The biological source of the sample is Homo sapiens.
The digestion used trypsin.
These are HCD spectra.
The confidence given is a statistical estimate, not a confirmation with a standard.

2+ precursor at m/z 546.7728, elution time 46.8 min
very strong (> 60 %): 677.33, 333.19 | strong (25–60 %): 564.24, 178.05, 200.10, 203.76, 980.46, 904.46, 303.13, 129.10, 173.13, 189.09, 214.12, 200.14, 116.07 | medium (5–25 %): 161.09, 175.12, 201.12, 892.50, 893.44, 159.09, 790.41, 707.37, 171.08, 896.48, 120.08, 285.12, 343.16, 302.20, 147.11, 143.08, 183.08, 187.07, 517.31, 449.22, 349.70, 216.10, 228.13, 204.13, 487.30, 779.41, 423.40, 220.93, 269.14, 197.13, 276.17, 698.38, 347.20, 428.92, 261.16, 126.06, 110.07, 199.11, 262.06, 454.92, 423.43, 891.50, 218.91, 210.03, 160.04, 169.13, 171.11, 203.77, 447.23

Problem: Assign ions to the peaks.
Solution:
129.10,y1-H2O
147.11,y1
161.09,a2
171.08,b2-H2O
189.09,b2
204.13,y2
285.12,b3-H2O
303.13,b3
343.16,internal LDN
449.22,y4
564.24,y5
677.33,y6
790.41,y7
904.46,y8

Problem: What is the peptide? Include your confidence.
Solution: STNILDNMGK, 99%